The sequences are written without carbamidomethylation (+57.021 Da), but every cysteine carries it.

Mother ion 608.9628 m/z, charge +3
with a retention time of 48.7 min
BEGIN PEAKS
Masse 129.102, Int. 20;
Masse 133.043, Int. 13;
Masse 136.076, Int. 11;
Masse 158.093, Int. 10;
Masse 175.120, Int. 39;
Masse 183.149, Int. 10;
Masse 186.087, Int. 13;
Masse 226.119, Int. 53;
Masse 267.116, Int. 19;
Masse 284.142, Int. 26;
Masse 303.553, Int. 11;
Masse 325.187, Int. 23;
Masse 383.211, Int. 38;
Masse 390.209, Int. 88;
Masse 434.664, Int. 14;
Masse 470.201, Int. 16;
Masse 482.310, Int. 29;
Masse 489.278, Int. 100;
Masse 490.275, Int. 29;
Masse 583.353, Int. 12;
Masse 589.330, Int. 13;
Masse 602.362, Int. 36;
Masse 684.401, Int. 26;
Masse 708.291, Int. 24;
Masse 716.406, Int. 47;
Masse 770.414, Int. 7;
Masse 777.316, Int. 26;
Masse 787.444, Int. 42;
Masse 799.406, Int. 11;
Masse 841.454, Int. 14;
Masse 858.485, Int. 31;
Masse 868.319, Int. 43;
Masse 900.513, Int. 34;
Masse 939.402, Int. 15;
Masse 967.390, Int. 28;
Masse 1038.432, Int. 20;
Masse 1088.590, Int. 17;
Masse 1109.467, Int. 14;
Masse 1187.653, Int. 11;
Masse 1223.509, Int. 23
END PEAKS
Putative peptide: DSGRYECVAANLVGSAR, 0.99
Modified residues: only the fixed ones
Chemical formula: C74H121N25O27S
Share of listed intensity explained: 60%
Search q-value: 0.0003
Protein: Matrix-remodeling-associated protein 5 (MXRA5, Q9NR99)
Organism: Homo sapiens
Observed mass: 1823.867 Da
Order not shown by the fragments: D1-E6, G14-A16
Fragment ions: y1 = 175.120, y4 = 390.209, y5 = 489.278, y6 = 602.362, y7 = 716.406, y8 = 787.444, y9 = 858.485, b6 = 708.291, b7 = 868.319, b7 2+ = 434.664, b8 = 967.390, b9 = 1038.432, b10 = 1109.467, b11 = 1223.509, y1-NH3 = 158.093, y8-NH3 = 770.414, y9-NH3 = 841.454, a8 = 939.402, int. AN = 186.087, immonium C(cam) = 133.043, immonium Y = 136.076

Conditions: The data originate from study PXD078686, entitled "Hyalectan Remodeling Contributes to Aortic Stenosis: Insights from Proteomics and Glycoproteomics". Species: Homo sapiens. Recorded for this sample: material: aortic valve leaflet; extract: 4 M guanidine hydrochloride extract (core matrisome), deglycosylated. The digesting enzyme was trypsin. The instrument in this experiment was Q Exactive HF; ions were fragmented by HCD.